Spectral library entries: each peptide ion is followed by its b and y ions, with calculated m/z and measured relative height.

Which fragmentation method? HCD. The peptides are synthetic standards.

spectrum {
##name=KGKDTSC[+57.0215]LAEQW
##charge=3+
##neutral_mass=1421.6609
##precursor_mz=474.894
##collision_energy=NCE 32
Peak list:
[205.097, 999] "y1"
[961.477, 419] "b9"
[777.356, 418] "b7"
[890.440, 411] "b8"
[389.182, 320] "b7++"
[481.242, 262] "b9++"
[445.724, 249] "b8++"
[1090.520, 184] "b10"
[545.763, 184] "b10++"
[617.325, 141] "b6"
[530.293, 126] "b5"
[314.219, 99] "b3"
[309.166, 76] "b6++"
[186.124, 68] "b2"
}

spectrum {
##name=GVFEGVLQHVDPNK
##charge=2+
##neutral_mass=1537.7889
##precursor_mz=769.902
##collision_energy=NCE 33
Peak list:
[358.208, 999] "y3"
[950.505, 466] "y8"
[1106.595, 460] "y10"
[709.363, 351] "y6"
[473.235, 302] "y4"
[147.113, 277] "y1"
[1181.595, 269] "b11"
[304.166, 244] "b3"
[1235.638, 202] "y11"
[261.156, 181] "y2"
[691.857, 152] "y12++"
[837.421, 132] "y7"
[433.208, 130] "b4"
[157.097, 129] "b2"
[967.500, 113] "b9"
[572.304, 105] "y5"
[490.230, 100] "b5"
[1049.574, 96] "y9"
[1066.568, 95] "b10"
[618.323, 94] "y11++"
[589.298, 82] "b6"
[553.801, 71] "y10++"
[1382.706, 70] "y12"
}

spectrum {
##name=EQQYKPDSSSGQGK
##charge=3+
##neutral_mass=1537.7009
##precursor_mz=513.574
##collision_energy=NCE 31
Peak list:
[862.390, 999] "y9"
[495.746, 835] "y10++"
[641.307, 620] "y12++"
[577.278, 584] "y11++"
[431.699, 428] "y9++"
[476.246, 418] "y5"
[650.310, 394] "y7"
[389.214, 346] "y4"
[258.108, 246] "b2"
[563.278, 231] "y6"
[204.134, 150] "y2"
[332.193, 136] "y3"
}

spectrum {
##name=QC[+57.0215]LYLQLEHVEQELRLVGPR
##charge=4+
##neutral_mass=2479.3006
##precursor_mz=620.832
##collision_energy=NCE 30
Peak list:
[639.362, 999] "y16+++"
[693.716, 797] "y17+++"
[731.411, 588] "y18+++"
[716.905, 437] "y12++"
[781.426, 373] "y13++"
[837.968, 372] "y14++"
[648.375, 281] "y11++"
[405.769, 264] "y7++"
[601.667, 240] "y15+++"
[901.997, 239] "y15++"
[598.841, 219] "y10++"
[478.272, 157] "y12+++"
[558.981, 123] "y14+++"
[534.320, 87] "y9++"
[289.096, 87] "b2"
[958.539, 80] "y16++"
[175.119, 72] "y1"
[784.755, 53] "y19+++"
[521.286, 53] "y13+++"
[402.181, 51] "b3"
[1040.071, 39] "y17++"
}

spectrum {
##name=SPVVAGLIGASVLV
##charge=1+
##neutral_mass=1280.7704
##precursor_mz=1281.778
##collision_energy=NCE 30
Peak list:
[624.372, 999] "b7"
[511.287, 532] "b6"
[737.456, 430] "b8"
[284.160, 283] "b3"
[383.229, 268] "b4"
[454.266, 261] "b5"
[865.514, 178] "b10"
[794.477, 164] "b9"
[952.546, 54] "b11"
[185.092, 35] "b2"
[658.413, 25] "y7"
[231.170, 21] "y2"
[1051.615, 20] "b12"
}

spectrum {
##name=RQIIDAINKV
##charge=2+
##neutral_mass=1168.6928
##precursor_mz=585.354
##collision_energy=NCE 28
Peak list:
[810.483, 999] "b7"
[924.526, 752] "b8"
[697.399, 613] "b6"
[626.362, 516] "b5"
[246.181, 352] "y2"
[360.224, 245] "y3"
[544.345, 153] "y5"
[511.335, 121] "b4"
[349.203, 56] "b6++"
[398.251, 52] "b3"
[526.814, 44] "b9++"
[473.308, 27] "y4"
[1052.621, 26] "b9"
[659.372, 24] "y6"
[313.685, 19] "b5++"
[285.167, 16] "b2"
[405.745, 14] "b7++"
[118.086, 12] "y1"
[772.456, 11] "y7"
[1013.599, 8] "y9"
[462.767, 6] "b8++"
[885.540, 5] "y8"
}

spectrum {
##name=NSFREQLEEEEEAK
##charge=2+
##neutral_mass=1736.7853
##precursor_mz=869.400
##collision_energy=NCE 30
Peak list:
[218.150, 999] "y2"
[1520.650, 731] "b12"
[1004.480, 655] "b8"
[147.113, 579] "y1"
[1262.565, 507] "b10"
[1391.607, 480] "b11"
[1133.522, 433] "b9"
[875.437, 376] "b7"
[1591.687, 360] "b13"
[347.193, 325] "y3"
[476.235, 307] "y4"
[696.307, 289] "b11++"
[631.786, 263] "b10++"
[734.320, 250] "y6"
[605.278, 245] "y5"
[567.265, 225] "b9++"
[762.353, 186] "b6"
[976.447, 155] "y8"
[760.829, 152] "b12++"
[863.363, 136] "y7"
[505.252, 109] "b4"
[1233.548, 104] "y10"
[502.743, 88] "b8++"
[634.294, 87] "b5"
[812.378, 83] "y13++"
[1104.505, 51] "y9"
[768.862, 49] "y12++"
[202.082, 36] "b2"
[349.151, 28] "b3"
}

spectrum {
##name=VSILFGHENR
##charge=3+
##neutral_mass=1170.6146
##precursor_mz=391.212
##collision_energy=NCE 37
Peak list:
[612.285, 999] "y5"
[759.353, 850] "y6"
[278.135, 533] "y4++"
[289.162, 515] "y2"
[872.437, 392] "y7"
[418.204, 390] "y3"
[306.646, 349] "y5++"
[175.119, 342] "y1"
[380.180, 260] "y6++"
[555.263, 240] "y4"
[187.108, 135] "b2"
[436.722, 49] "y7++"
}

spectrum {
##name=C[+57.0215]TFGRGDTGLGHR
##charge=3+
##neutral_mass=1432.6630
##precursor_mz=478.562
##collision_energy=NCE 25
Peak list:
[586.800, 999] "y11++"
[637.323, 303] "y12++"
[513.265, 209] "y10++"
[369.199, 147] "y3"
[262.086, 118] "b2"
[320.680, 111] "y6++"
[539.305, 92] "y5"
[175.119, 74] "y1"
[952.394, 58] "b9"
[482.283, 53] "y4"
[640.353, 46] "y6"
[794.325, 33] "b7"
[185.103, 31] "y3++"
[533.243, 25] "b10++"
[241.645, 25] "y4++"
[312.178, 24] "y2"
[476.701, 18] "b9++"
[630.283, 16] "b12++"
[397.666, 16] "b7++"
}

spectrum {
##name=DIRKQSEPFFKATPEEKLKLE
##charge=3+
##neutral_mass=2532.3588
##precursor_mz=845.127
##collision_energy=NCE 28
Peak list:
[774.912, 999] "b13++"
[985.556, 777] "y8"
[724.388, 645] "b12++"
[823.438, 436] "b14++"
[688.870, 406] "b11++"
[857.448, 365] "b7"
[624.822, 278] "b10++"
[1157.641, 274] "y10"
[1086.604, 268] "y9"
[551.288, 264] "b9++"
[389.239, 245] "y3"
[1016.529, 239] "b17++"
[148.060, 226] "y1"
[261.145, 221] "y2"
[1073.071, 176] "b18++"
[1101.569, 166] "b9"
[790.440, 155] "y13++"
[887.960, 141] "b15++"
[1248.637, 136] "b10"
[952.481, 133] "b16++"
[838.967, 121] "y14++"
[229.118, 102] "b2"
}

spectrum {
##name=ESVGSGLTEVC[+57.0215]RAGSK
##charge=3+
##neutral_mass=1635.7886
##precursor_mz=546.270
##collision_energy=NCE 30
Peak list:
[661.330, 999] "y13++"
[589.303, 360] "y11++"
[632.819, 294] "y12++"
[504.251, 197] "y9++"
[710.864, 195] "y14++"
[1007.494, 98] "y9"
[777.404, 79] "y7"
[678.335, 78] "y6"
[147.113, 68] "y1"
[217.082, 65] "b2"
[560.793, 64] "y10++"
[906.446, 61] "y8"
[754.380, 47] "y15++"
[453.727, 37] "y8++"
[518.305, 24] "y5"
[234.145, 21] "y2"
[291.166, 12] "y3"
[362.203, 10] "y4"
[389.205, 9] "y7++"
[339.671, 6] "y6++"
}